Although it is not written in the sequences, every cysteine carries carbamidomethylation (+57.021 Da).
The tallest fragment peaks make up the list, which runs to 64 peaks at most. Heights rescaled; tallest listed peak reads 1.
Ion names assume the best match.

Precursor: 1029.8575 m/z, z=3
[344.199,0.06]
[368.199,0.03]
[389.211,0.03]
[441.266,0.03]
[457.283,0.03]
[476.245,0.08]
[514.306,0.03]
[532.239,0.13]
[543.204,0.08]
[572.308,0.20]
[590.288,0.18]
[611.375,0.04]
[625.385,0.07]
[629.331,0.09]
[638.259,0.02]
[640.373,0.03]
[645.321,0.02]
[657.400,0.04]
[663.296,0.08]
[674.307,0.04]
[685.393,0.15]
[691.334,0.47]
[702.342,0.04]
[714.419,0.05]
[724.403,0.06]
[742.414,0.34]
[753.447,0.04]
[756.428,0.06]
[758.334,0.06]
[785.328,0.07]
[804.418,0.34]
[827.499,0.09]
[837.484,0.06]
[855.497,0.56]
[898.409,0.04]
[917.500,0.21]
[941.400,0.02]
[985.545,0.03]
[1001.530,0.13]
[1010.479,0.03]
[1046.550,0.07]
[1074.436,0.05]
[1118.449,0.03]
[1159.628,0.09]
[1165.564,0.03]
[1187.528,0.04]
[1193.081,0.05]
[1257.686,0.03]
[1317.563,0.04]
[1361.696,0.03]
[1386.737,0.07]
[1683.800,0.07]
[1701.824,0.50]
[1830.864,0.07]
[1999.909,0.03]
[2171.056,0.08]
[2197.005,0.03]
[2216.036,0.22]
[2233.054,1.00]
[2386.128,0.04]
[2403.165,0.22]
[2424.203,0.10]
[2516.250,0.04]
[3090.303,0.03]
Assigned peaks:
- b3, 344.199
- y3, 389.211
- b4, 457.283
- y4, 476.245
- int. PTGFE, 532.239
- int. PENSD, 543.204
- b5, 572.308
- y5, 590.288
- a6, 657.400
- y6-NH3, 674.307
- b6, 685.393
- y6, 691.334
- a7, 714.419
- b7-H2O, 724.403
- b7, 742.414
- y7, 804.418
- a8, 827.499
- b8-H2O, 837.484
- b8, 855.497
- y8, 917.500
- y9, 1046.550
- y10, 1159.628
- y22-H2O++, 1193.081
- b12, 1257.686
- y12, 1361.696
- b13, 1386.737
- y15-H2O, 1683.800
- y15, 1701.824
- y16, 1830.864
- b20, 2171.056
- y20-NH3, 2216.036
- y20, 2233.054
- y22-NH3, 2386.128
- y22, 2403.165
- y23, 2516.250
Rank 1: MVILDIGLPTGFEPENSDLELLTNSVDR [99%]
Modifications: none | Theoretical neutral mass: 3086.5482 Da | Mass error: +0.8 ppm | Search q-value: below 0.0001 | Protein: Complement component c3b, tandem duplicate 2 (LOC109047018, A0A8C2FSH7) | Measured neutral mass: 3086.551 Da

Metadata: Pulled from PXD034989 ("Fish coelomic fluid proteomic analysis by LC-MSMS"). The protease used was trypsin. Spectra from timsTOF Pro.